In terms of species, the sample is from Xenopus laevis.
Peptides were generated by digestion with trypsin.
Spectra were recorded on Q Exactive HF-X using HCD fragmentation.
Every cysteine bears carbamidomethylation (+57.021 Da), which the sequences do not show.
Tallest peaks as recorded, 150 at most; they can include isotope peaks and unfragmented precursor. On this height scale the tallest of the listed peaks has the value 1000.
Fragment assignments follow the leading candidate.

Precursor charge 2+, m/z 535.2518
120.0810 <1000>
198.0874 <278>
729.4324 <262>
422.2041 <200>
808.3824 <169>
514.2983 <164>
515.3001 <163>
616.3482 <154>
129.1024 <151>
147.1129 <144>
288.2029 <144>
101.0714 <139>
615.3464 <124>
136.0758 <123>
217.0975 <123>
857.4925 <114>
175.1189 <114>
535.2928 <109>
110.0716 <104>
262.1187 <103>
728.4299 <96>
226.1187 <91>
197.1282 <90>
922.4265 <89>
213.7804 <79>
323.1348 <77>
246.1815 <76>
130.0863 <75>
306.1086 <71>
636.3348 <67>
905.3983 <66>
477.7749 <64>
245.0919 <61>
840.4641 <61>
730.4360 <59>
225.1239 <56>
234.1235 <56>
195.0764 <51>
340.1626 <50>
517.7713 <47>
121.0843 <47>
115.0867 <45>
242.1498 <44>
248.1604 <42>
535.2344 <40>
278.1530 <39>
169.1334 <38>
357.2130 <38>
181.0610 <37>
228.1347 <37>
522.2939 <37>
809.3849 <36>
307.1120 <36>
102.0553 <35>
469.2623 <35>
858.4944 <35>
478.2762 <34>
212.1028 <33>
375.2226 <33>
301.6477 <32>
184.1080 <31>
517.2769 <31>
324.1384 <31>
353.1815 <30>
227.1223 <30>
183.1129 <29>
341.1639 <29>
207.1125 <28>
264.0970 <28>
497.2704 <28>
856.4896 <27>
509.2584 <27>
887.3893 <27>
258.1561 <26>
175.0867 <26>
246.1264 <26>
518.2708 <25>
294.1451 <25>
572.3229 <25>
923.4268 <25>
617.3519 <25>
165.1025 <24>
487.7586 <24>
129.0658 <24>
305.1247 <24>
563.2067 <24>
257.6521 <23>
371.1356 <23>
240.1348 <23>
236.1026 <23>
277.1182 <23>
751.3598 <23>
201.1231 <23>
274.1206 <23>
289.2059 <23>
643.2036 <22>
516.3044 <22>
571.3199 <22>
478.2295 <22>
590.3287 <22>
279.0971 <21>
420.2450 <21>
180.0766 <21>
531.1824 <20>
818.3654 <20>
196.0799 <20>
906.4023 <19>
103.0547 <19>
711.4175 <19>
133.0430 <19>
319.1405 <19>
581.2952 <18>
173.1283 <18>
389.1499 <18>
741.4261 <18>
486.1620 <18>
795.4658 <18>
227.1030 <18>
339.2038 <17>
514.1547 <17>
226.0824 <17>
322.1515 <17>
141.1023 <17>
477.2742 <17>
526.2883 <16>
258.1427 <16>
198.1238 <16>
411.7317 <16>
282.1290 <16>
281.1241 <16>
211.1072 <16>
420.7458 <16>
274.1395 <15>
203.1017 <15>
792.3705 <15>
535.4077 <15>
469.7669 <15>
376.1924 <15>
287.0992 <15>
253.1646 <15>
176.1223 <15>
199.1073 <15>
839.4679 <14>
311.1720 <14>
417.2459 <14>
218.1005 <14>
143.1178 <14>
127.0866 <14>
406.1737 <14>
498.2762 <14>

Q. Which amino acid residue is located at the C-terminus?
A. It is lysine (K).

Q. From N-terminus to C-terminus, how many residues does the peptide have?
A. Length: 9 residues.

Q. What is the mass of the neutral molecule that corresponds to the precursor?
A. 1068.489 Da, from (m/z − 1.00728) × 2.

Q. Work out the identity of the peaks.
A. y1 at 147.11, y2 at 246.18, y3 at 375.22, y4 at 522.29, y5 at 636.33, y6 at 751.36, y7 at 808.38, y8 at 922.43, b2 at 262.12, b3 at 319.14, y1-H2O at 129.10, y1-NH3 at 130.09, y3-H2O at 357.21, y8-NH3 at 905.40, b2-NH3 at 245.09, b5-NH3 at 531.18, a2 at 234.12, internal-NGD at 287.10, imm E at 102.06, imm F at 120.08, imm F M+1 at 121.08, y7 M+1 at 809.38, y8-NH3 M+1 at 906.40, y8 M+1 at 923.43

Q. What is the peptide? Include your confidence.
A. FNGDNFEVK
Confidence: near certain

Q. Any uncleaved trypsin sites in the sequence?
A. Count: 0.